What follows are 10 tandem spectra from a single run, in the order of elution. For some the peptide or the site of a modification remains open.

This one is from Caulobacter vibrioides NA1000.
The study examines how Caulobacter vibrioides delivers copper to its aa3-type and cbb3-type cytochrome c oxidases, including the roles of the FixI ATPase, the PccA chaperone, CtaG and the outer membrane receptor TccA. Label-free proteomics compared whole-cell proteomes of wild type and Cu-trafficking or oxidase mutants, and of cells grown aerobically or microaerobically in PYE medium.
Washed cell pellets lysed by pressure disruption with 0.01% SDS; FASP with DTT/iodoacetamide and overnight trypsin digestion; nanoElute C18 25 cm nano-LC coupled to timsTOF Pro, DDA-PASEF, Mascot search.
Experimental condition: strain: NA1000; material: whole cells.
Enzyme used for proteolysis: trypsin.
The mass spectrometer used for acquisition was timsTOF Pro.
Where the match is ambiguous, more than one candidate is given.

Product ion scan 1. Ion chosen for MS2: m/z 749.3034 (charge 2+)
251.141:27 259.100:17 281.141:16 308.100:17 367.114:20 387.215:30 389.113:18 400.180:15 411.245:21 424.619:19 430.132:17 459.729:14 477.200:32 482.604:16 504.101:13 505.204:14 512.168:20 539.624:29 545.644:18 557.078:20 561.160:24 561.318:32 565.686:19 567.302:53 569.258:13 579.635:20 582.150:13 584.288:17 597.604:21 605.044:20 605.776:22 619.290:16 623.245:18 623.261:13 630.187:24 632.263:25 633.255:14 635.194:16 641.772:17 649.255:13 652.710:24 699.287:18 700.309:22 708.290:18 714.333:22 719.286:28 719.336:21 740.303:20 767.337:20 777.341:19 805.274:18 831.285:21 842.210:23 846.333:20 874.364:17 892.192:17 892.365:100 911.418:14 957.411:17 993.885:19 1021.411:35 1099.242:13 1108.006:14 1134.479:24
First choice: TDM[Oxidation]IEDEDETGAR (confidence 0.45) / TDM[Oxidation]LEDEDETGAR (confidence 0.45)
The I/L forms fit the peaks equally well.
Measured neutral mass: 1496.592 Da
Ion assignments, taking the likeliest candidate:
  777.341 y7
  892.365 y8
  1021.411 y9
  1134.479 y10
  477.200 b4
  874.364 y8-H2O
  632.263 y11-H2O²⁺
  740.303 precursor-H2O²⁺

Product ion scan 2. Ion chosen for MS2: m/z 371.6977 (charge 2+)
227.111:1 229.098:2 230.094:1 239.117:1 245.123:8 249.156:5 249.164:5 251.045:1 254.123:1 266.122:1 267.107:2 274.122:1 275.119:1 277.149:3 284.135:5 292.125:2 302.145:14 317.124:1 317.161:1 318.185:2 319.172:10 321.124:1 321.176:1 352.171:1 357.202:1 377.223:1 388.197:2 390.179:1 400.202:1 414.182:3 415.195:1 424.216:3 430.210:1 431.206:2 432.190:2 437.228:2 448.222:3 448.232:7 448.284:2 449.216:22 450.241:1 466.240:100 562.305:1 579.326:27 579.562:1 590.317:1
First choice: [Gln->pyro-Glu]-QLAQSGR (confidence 0.60)
Measured neutral mass: 741.381 Da
Ion assignments:
  319.172 y3
  424.216 b4
  302.145 y3-NH3
  430.210 y4-NH3

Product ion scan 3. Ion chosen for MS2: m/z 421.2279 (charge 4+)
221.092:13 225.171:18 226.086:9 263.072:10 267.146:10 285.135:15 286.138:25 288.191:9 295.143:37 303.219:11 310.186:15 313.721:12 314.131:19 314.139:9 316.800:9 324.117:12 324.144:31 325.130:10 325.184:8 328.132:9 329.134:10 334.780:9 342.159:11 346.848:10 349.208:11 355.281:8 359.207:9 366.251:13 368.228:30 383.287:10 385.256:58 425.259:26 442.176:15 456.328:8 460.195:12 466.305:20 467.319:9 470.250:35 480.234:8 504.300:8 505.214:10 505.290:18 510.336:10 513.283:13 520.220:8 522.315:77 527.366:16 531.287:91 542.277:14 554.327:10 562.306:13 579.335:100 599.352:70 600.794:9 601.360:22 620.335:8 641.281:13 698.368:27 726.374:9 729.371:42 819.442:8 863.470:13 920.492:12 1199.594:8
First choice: RILTDYGFHGHPLR (confidence 0.90)
Intensity explained: 38%; Measured neutral mass: 1680.882 Da; Stretches of unproven order: R1-D5, F8-H9, P12-R14
Ion assignments:
  385.256 y3
  522.315 y4
  579.335 y5
  863.470 y7
  920.492 y8
  542.277 y9²⁺
  599.352 b5
  819.442 b7
  368.228 y3-NH3
  505.290 y4-NH3
  562.306 y5-NH3
  366.251 b3-NH3
  466.305 b4-H2O
  355.281 a3
  342.159 internal GFH

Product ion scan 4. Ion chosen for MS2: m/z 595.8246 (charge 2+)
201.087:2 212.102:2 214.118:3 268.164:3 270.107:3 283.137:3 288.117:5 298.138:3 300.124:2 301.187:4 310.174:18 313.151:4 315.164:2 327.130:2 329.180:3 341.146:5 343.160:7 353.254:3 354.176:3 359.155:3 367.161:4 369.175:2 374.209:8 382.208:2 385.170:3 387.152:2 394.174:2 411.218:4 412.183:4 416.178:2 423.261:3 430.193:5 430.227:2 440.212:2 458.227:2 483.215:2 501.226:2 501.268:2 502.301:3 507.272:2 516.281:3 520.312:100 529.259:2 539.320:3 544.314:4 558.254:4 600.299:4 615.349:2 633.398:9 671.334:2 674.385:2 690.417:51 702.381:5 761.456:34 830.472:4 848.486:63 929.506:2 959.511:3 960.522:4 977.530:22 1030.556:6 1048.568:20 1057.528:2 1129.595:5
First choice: AAAESAGLPLYK (confidence 0.99)
Intensity explained: 80%; Measured neutral mass: 1189.635 Da; Stretches of unproven order: Y11-K12
Ion assignments:
  310.174 y2
  423.261 y3
  520.312 y4
  633.398 y5
  690.417 y6
  761.456 y7
  848.486 y8
  977.530 y9
  1048.568 y10
  214.118 b3
  343.160 b4
  430.193 b5
  501.226 b6
  558.254 b7
  671.334 b8
  502.301 y4-H2O
  830.472 y8-H2O
  959.511 y9-H2O
  1030.556 y10-H2O
  412.183 b5-H2O
  483.215 b6-H2O
  315.164 a4
  201.087 internal AE
  268.164 internal GLP
  270.107 internal AES-H2O
  288.117 internal AES
  329.180 internal SAGL
  359.155 internal AAES
  374.209 internal PLY

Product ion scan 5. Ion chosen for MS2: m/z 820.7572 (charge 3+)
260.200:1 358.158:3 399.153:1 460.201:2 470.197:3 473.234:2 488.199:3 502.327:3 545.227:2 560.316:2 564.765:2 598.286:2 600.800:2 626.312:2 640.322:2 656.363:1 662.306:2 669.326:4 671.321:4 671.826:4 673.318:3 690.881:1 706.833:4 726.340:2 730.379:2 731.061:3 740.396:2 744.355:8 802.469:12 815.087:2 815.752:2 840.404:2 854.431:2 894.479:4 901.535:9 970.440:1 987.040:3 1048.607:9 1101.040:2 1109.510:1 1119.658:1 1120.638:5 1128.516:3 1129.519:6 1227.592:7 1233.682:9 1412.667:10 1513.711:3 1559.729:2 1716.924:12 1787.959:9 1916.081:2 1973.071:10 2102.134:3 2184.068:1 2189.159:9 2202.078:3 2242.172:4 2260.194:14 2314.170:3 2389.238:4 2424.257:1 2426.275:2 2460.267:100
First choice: AEASEGKAPETGVNAFVGKDELLK (confidence 0.99)
Intensity explained: 84%; Measured neutral mass: 2459.250 Da; Stretches of unproven order: P9-E10, T11-G12, G18-D20, E21-L22
Ion assignments:
  260.200 y2
  502.327 y4
  802.469 y7
  901.535 y8
  1048.607 y9
  1119.658 y10
  560.316 y10²⁺
  1233.682 y11
  1716.924 y16
  1787.959 y17
  894.479 y17²⁺
  1916.081 y18
  1973.071 y19
  987.040 y19²⁺
  2102.134 y20
  2189.159 y21
  2260.194 y22
  2389.238 y23
  488.199 b5
  545.227 b6
  673.318 b7
  744.355 b8
  970.440 b10
  1128.516 b12
  564.765 b12²⁺
  1227.592 b13
  671.321 b14²⁺
  1412.667 b15
  706.833 b15²⁺
  1559.729 b16
  1101.040 b22²⁺
  2314.170 b23
  2242.172 y22-H2O
  470.197 b5-H2O
  726.340 b8-H2O
  662.306 b14-H2O²⁺
  2184.068 b22-NH3
  815.087 precursor-NH3³⁺
  2460.267 precursor
  598.286 internal PETGVN
  671.826 b14²⁺ iso1

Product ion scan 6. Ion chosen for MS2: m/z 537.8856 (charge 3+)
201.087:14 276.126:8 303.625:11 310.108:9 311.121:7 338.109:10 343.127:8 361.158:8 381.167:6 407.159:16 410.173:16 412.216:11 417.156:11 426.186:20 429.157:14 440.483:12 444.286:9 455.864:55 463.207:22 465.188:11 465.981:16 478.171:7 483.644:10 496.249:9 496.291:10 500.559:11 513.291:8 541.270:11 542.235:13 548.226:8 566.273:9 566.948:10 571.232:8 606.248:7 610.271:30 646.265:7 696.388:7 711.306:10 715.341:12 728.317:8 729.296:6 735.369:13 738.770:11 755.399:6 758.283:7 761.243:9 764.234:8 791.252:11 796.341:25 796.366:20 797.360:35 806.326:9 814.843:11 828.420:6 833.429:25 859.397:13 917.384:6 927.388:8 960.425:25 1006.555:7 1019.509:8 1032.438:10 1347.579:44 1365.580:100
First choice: DMPGDHYWFC[Carbamidomethyl]QR (confidence 0.90)
Intensity explained: 31%; Measured neutral mass: 1610.635 Da; Stretches of unproven order: D1-M2, P3-G4, D5-Y7, C10-R12
Ion assignments:
  463.207 y3
  610.271 y4
  796.366 y5
  606.248 y8²⁺
  1365.580 y10
  455.864 y10³⁺
  1347.579 y10-H2O
  806.326 precursor²⁺

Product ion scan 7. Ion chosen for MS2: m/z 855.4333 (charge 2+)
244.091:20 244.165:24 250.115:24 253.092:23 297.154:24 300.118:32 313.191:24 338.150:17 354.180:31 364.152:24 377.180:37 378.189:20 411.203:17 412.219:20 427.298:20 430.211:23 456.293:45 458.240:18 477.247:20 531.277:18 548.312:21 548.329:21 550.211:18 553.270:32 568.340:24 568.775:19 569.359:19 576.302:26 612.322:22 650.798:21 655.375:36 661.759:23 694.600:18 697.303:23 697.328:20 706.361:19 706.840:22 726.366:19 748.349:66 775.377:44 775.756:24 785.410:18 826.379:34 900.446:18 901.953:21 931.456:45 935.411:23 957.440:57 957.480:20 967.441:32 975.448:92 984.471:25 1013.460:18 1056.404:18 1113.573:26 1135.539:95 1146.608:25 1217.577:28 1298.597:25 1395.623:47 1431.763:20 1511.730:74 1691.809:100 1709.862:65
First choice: VVVNYGFM[Oxidation]ESPNIPK (confidence 0.99)
Intensity explained: 27%; Measured neutral mass: 1708.852 Da; Stretches of unproven order: G6-F7, M8-E9, P11-I13, P14-K15
Ion assignments:
  244.165 y2
  568.340 y5
  655.375 y6
  931.456 y8
  1135.539 y10
  1298.597 y11
  706.840 y12²⁺
  1511.730 y13
  1395.623 y12-NH3
  1709.862 precursor
  377.180 internal VNY
  412.219 internal SPNI
Probable second peptide in the scan: GADFTEIEAGM[Oxidation]DPALR, charge 2, m/z 854.90; its peaks: b3 244.091, y4 456.293, y7 775.377, y9 975.448, y11 1217.577

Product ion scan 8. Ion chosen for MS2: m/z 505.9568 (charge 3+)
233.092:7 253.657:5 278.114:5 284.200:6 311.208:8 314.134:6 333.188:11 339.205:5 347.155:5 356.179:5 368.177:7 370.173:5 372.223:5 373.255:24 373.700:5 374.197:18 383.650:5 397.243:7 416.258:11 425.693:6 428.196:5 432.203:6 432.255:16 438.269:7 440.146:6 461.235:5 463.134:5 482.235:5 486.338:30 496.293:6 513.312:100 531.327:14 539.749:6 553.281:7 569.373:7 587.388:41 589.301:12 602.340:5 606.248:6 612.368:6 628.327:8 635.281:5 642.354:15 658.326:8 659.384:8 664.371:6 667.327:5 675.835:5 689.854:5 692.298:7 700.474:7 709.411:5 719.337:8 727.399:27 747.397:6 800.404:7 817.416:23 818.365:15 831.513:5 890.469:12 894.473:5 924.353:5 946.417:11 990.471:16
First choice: IGDKVVDYLPAGLR (confidence 0.90)
Intensity explained: 25%; Measured neutral mass: 1514.849 Da; Stretches of unproven order: I1-V5, L9-P10, A11-R14
Ion assignments:
  416.258 y4
  513.312 b5
  612.368 b6
  727.399 b7
  890.469 b8
  496.293 y5-NH3
  664.371 y12-H2O²⁺
  339.205 internal LPAG
Probable second peptide in the scan: VEKPFSEITIVVR, charge 3, m/z 506.30; its peaks: y3 373.255, y4 486.338, y5 587.388, y6 700.474, b7 817.416

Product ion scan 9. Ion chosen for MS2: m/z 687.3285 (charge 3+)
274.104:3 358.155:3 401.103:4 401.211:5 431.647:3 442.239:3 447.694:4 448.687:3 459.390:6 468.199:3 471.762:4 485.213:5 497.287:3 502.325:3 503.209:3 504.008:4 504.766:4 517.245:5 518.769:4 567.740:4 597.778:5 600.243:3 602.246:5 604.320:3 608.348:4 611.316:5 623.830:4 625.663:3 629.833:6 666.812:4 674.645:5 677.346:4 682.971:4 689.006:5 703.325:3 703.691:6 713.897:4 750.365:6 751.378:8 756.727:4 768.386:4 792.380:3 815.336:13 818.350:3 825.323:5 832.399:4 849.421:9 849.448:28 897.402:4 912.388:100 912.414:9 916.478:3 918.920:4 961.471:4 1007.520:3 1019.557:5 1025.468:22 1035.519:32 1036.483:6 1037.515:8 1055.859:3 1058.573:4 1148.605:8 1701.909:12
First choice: KTYDLEVWLPSQDM[Oxidation]YR (confidence 0.90)
Intensity explained: 52%; Measured neutral mass: 2058.964 Da; Stretches of unproven order: K1-E6, S11-Q12, M14-R16
Ion assignments:
  485.213 y3
  600.243 y4
  815.336 y6
  912.388 y7
  1025.468 y8
  750.365 b6
  849.448 b7
  1035.519 b8
  1148.605 b9
  468.199 y3-NH3
  447.694 y7-H2O²⁺
  961.471 y8-CH4SO
  597.778 y9-NH3²⁺
  832.399 b7-NH3
  1007.520 a8

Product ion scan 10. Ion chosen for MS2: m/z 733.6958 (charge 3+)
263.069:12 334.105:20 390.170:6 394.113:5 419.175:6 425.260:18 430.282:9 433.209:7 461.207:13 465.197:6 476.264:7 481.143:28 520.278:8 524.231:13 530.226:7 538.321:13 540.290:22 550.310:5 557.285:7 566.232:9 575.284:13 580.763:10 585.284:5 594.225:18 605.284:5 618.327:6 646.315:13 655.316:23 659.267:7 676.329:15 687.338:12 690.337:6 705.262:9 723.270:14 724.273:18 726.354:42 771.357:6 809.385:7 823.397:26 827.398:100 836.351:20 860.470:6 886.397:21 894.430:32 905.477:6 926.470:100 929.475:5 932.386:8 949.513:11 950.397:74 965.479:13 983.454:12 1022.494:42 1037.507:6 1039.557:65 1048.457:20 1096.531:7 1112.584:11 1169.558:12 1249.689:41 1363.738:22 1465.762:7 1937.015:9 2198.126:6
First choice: DM[Oxidation]AM[Oxidation]LEINPLIVTADDHLR (confidence 0.99)
Intensity explained: 66%; Measured neutral mass: 2198.066 Da; Stretches of unproven order: D1-M2, P9-L10, H17-R19
Ion assignments:
  425.260 y3
  540.290 y4
  655.316 y5
  726.354 y6
  827.398 y7
  926.470 y8
  1039.557 y9
  520.278 y9²⁺
  1249.689 y11
  1363.738 y12
  1937.015 y17
  263.069 b2
  334.105 b3
  481.143 b4
  594.225 b5
  723.270 b6
  836.351 b7
  950.397 b8
  809.385 y7-H2O
  530.226 b5-CH4SO
  659.267 b6-CH4SO
  705.262 b6-H2O
  886.397 b8-CH4SO
  932.386 b8-H2O
  983.454 b9-CH4SO
  1096.531 b10-CH4SO
  566.232 a5
  390.170 internal M[Oxidation]LE
  461.207 internal AM[Oxidation]LE